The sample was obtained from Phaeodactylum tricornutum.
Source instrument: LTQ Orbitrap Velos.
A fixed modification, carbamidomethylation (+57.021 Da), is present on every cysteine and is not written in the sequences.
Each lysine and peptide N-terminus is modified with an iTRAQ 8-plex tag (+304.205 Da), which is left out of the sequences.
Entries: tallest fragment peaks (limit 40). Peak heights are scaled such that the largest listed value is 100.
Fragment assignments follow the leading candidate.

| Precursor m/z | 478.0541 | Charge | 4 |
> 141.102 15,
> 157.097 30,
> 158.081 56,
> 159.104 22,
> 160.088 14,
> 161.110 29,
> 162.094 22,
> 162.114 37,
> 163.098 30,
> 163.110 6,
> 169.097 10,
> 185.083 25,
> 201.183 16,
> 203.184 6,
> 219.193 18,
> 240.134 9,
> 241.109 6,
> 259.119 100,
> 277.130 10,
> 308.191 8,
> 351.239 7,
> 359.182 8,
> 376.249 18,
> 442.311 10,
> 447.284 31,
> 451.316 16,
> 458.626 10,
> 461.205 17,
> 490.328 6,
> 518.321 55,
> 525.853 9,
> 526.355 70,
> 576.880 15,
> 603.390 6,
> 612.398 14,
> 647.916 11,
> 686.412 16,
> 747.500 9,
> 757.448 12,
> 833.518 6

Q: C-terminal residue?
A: K, lysine.

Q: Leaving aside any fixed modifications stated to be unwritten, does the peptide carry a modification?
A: No modification to report.

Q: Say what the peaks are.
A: 240.13: internal AAP, 351.24: y4^3, 376.25: b1, 442.31: y2^2, 447.28: b2, 451.32: y1, 490.33: a3, 518.32: b3, 526.36: y4^2, 576.88: y5^2, 603.39: y6-18^2, 612.40: y6^2, 647.92: y7^2, 686.41: b5, 757.45: b6

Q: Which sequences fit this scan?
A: AAAPAATPAKK - 99%

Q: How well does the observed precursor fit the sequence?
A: Theory gives m/z 478.0554; the error is then -2.7 ppm.

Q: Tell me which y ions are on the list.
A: y1, y2, y4, y5, y6 and y7.

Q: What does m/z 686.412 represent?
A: The peak at m/z 686.412 belongs to b5, i.e. the first 5 residues (AAAPA), charge 1+.